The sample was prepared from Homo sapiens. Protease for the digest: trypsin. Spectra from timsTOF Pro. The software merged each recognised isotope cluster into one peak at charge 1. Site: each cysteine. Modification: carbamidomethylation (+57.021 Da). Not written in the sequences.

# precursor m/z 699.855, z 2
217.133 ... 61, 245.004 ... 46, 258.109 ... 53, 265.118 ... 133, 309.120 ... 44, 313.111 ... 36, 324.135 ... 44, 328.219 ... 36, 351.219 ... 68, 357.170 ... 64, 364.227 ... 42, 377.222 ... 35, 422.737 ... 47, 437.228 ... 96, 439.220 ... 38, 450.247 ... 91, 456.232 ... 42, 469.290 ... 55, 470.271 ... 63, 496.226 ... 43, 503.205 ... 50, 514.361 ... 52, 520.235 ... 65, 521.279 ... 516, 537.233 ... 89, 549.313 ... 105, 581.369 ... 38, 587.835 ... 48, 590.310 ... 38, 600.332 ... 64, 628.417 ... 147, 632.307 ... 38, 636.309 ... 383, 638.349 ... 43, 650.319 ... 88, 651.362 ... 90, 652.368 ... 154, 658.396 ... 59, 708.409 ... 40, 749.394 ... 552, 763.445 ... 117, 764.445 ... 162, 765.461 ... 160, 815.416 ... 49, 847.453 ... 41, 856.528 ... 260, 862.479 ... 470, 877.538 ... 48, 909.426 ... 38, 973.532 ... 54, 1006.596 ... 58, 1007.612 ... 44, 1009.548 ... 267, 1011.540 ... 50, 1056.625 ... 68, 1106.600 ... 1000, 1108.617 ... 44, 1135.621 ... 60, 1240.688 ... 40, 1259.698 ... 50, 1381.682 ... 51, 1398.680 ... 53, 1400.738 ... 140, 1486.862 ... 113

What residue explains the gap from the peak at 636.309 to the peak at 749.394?
gap=113.085; residue=leucine or isoleucine (L/I); residue mass=113.084

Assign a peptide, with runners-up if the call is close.
EYPFILDAFQR
Reliability: very strong

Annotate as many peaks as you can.
450.247	y3+
521.279	y4+
636.309	y5+
749.394	y6+
862.479	y7+
1009.548	y8+
1106.600	y9+
537.233	b4+
650.319	b5+
422.737	y7-H2O++
632.307	b5-H2O+
265.118	a2+

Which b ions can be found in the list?
b4 and b5.

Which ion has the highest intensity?
The ion observed at m/z 1106.600 is y9+. It represents the last 9 residues (PFILDAFQR), charge 1+.